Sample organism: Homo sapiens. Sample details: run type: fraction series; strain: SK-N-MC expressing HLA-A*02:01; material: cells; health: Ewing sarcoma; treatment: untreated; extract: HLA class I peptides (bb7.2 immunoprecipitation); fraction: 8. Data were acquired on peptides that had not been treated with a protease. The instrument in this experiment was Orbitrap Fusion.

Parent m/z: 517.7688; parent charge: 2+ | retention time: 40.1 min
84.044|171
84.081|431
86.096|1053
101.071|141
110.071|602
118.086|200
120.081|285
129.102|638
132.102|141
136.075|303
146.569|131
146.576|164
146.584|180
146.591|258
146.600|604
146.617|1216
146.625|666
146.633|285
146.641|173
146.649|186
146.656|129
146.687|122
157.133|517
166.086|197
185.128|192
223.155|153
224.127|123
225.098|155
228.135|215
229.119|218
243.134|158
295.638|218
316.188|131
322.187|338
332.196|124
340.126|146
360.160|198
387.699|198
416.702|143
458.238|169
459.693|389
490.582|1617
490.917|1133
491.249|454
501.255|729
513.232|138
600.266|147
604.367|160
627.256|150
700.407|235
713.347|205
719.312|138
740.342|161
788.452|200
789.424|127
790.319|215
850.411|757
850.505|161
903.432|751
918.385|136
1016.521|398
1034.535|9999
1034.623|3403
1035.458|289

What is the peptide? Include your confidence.
ALHISHDEL (0.99)

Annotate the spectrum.
immonium L/I = 86.096, y7 = 850.411, b8 = 903.432, immonium H = 110.071, a2 = 157.133, b3 = 322.187, y6 = 713.347, b7^2 = 387.699, b2 = 185.128, immonium E-18 = 84.044, y2-18 = 243.134, y5 = 600.266, y7-18^2 = 416.702, y1 = 132.102, y4 = 513.232

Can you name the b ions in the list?
b2, b3, b7 and b8.

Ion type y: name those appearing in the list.
y1, y4, y5, y6 and y7.

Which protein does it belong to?
Protein canopy homolog 2 (CNPY2, Q9Y2B0), residues 174 to 182.